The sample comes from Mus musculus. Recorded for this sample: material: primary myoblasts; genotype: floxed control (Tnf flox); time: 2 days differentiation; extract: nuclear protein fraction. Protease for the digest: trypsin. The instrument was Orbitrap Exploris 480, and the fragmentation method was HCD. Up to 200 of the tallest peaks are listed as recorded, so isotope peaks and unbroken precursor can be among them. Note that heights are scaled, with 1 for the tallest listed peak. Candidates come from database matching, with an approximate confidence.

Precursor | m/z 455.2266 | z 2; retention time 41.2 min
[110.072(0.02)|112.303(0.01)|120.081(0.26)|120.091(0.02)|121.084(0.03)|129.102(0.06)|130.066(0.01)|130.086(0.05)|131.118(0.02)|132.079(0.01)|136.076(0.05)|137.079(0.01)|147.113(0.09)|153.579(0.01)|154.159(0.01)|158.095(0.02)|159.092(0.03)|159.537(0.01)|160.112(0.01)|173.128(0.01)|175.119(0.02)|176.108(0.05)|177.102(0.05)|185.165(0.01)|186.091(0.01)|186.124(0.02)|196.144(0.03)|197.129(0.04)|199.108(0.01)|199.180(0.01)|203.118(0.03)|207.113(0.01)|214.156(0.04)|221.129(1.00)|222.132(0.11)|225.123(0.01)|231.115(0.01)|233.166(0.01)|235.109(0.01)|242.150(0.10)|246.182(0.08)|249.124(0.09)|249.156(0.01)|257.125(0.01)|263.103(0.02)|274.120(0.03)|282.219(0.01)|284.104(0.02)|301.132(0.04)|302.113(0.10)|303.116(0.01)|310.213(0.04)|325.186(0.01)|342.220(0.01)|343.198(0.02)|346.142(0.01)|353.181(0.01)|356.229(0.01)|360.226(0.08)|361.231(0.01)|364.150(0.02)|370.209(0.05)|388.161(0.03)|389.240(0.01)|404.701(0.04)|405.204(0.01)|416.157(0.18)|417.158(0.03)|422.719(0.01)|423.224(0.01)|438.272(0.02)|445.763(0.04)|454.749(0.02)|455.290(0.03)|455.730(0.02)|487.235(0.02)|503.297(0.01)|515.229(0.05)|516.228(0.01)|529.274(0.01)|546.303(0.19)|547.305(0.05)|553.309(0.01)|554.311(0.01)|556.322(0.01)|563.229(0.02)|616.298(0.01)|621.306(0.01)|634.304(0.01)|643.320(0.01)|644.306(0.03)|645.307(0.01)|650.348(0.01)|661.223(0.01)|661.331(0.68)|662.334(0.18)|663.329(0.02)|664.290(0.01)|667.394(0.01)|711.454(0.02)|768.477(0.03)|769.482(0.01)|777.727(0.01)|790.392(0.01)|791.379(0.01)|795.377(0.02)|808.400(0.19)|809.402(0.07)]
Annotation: [(147.113, "y1 +K"), (246.182, "y2 +V"), (360.226, "y3 +N"), (546.303, "y4 +W"), (661.331, "y5 +D"), (808.400, "y6 +F"), (404.701, "y6 2+"), (249.124, "b2 +TF"), (364.150, "b3 +D"), (129.102, "y1-H2O"), (130.086, "y1-NH3"), (343.198, "y3-NH3"), (529.274, "y4-NH3"), (643.320, "y5-H2O"), (644.306, "y5-NH3"), (790.392, "y6-H2O"), (791.379, "y6-NH3"), (231.115, "b2-H2O"), (346.142, "b3-H2O"), (221.129, "a2"), (235.109, "internal FD-CO"), (263.103, "internal FD"), (274.120, "internal DW-CO"), (301.132, "internal WN"), (302.113, "internal DW"), (416.157, "internal DWN"), (515.229, "internal DWNV"), (563.229, "internal FDWN"), (120.081, "imm. F"), (159.092, "imm. W"), (121.084, "imm. F iso1"), (222.132, "a2 iso1"), (303.116, "internal DW iso1"), (361.231, "y3 iso1"), (405.204, "y6 2+ iso1"), (417.158, "internal DWN iso1"), (516.228, "internal DWNV iso1"), (547.305, "y4 iso1"), (645.307, "y5-NH3 iso1"), (662.334, "y5 iso1"), (809.402, "y6 iso1")]
Proposed sequence: TFDWNVK (prob. 99%)
Elemental formula: C43H60N10O12 | Backbone bonds with an ion: 6 of 6 | Neutral mass: 908.439 Da